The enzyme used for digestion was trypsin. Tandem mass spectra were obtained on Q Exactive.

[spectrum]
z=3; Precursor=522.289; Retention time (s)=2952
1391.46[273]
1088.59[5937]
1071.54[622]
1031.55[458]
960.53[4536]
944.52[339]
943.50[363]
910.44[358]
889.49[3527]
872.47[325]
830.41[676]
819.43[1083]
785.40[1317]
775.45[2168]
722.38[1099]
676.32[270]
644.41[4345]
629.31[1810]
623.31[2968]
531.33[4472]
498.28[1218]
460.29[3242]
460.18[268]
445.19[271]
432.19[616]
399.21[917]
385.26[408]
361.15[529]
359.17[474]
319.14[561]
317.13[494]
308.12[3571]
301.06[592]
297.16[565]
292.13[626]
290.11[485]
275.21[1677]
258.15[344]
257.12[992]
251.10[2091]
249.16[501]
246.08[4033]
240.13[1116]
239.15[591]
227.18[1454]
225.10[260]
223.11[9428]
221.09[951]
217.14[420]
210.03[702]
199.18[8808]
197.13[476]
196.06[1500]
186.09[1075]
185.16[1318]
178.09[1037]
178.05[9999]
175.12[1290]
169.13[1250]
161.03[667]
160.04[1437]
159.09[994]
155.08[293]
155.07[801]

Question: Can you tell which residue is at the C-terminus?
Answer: Lysine, symbol K.

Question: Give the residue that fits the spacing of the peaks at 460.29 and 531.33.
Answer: The match is alanine (A): gap 71.04, residue mass 71.04.

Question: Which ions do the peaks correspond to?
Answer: {"199.18": "a2", "227.18": "b2", "257.12": "int(AAN)", "275.21": "y2", "290.11": "int(SYG-H2O)", "292.13": "int(YGA)", "308.12": "int(SYG)", "317.13": "int(ANM)", "359.17": "int(NML)", "385.26": "y3-H2O", "460.29": "y4", "531.33": "y5", "644.41": "y6", "775.45": "y7", "872.47": "y8-NH3", "889.49": "y8", "943.50": "y9-NH3", "960.53": "y9", "1088.59": "y11"}

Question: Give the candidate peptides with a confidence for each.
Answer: LISYGAANMLAGQKK [0.99]

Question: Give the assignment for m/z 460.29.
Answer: It is y4 at m/z 460.29: the last 4 residues (GQKK), charge 1+.

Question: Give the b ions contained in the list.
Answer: b2.

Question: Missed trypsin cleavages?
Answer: The count is 1, after K14.

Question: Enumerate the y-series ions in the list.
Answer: y2, y4, y5, y6, y7, y8, y9 and y11.